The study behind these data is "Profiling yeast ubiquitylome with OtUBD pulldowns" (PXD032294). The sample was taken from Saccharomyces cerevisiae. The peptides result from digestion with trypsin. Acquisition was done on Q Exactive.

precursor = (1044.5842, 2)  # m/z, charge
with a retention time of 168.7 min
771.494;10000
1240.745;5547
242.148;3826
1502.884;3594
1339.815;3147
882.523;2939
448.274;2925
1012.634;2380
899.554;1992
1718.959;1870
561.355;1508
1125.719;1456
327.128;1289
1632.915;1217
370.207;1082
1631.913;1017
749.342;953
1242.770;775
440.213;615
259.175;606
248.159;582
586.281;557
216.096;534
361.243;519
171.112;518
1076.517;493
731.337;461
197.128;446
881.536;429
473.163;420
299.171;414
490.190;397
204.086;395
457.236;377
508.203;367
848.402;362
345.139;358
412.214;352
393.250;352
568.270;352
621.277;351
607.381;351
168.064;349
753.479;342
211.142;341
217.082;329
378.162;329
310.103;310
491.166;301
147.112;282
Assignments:
y1: 147.11
y2: 248.16
y3: 361.24
y4: 448.27
y5: 561.36
y7: 771.49
y8: 899.55
y9: 1012.63
y10: 1125.72
y11: 1240.75
y12: 1339.82
y13: 1502.88
y14: 1631.91
y15: 1718.96
b3: 242.15
b4: 370.21
b5: 457.24
b6: 586.28
b7: 749.34
b8: 848.40
b10: 1076.52
y7-H2O: 753.48
y8-H2O: 881.54
y8-NH3: 882.52
b5-NH3: 440.21
b6-H2O: 568.27
b7-H2O: 731.34
internal GL: 171.11
internal PL: 211.14
internal QS: 216.10
internal SE: 217.08
internal GLQ: 299.17
internal QSE-H2O: 327.13
internal QSE: 345.14
internal YVD: 378.16
internal QSEY: 508.20
y14 M+1: 1632.92
Potential peptides:
1. AGLQSEYVDLLQPLLSLTK [99%]
Mods: none
Formula: C95H158N22O30
Precursor error: +1.2 ppm
Share of listed intensity explained: 91%
Source protein: Assembly chaperone of RPL4 (ACL4, Q03771)
Organism: Saccharomyces cerevisiae
Order taken from the database: A1-L3, P13-L14